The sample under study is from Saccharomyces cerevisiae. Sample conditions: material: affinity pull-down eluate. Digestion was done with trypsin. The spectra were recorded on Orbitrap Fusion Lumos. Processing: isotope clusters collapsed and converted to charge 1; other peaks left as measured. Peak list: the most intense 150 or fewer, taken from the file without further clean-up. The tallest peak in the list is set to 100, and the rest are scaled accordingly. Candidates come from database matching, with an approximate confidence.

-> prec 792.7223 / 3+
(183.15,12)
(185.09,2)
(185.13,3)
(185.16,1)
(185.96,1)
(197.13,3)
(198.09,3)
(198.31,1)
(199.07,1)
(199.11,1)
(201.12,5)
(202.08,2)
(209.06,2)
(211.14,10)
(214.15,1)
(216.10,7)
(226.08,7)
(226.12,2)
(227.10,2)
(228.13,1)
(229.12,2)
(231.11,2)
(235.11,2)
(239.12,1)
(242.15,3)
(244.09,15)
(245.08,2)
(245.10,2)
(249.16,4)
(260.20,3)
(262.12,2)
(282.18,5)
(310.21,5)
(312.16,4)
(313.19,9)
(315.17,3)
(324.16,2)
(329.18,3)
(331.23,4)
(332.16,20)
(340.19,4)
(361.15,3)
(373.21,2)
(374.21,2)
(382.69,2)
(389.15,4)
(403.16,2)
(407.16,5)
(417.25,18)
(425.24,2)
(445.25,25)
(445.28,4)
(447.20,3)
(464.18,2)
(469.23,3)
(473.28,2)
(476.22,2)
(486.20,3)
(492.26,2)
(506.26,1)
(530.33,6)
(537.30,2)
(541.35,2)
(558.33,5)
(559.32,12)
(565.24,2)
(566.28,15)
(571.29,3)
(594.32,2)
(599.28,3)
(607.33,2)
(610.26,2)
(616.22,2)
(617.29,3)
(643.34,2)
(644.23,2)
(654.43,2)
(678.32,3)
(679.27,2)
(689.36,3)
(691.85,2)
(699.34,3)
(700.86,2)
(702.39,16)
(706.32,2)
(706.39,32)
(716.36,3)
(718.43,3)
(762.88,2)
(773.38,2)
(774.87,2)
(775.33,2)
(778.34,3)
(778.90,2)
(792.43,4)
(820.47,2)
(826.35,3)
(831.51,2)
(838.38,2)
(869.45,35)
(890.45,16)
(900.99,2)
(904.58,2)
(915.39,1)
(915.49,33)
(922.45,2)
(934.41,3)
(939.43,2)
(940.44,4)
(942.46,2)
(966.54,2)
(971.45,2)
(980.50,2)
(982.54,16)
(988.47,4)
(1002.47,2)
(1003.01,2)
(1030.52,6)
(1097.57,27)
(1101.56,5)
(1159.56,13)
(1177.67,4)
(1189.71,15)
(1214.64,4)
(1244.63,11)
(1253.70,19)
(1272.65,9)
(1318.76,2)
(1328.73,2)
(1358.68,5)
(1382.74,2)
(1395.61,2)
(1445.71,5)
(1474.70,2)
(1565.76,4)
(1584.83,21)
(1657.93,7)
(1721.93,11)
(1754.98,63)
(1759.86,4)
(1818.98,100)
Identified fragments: y2 at 260.20; y3 at 331.23; y4 at 445.28; y5 at 559.32; y6 at 706.39; y7 at 869.45; y8 at 982.54; y9 at 1097.57; y10 at 1244.63; y11 at 1358.68; y12 at 1445.71; y16 at 1759.86; b2 at 244.09; b3 at 407.16; b5 at 617.29; b6 at 716.36; b7 at 773.38; y6-NH3 at 689.36; b2-H2O at 226.08; b3-H2O at 389.15; b4-H2O at 486.20; b5-H2O at 599.28; b6-NH3 at 699.34; a2 at 216.10; internal-PIV at 310.21; internal-VGSA at 315.17; internal-YPI at 374.21; internal-FNNA at 447.20; internal-SNFD at 464.18; internal-YPIV at 473.28; b2 13C at 245.10
Match: ENYPIVGSASNFDLYFNNAIK, 99%
Error: +0.7 ppm
Share of listed intensity explained: 26%
Backbone bonds with an ion: 16 of 20
From protein: Histone H1 (HHO1, P53551)
Species: Saccharomyces cerevisiae
Residues the ladder does not order: E1-N2, P4-I5, S8-A9, I20-K21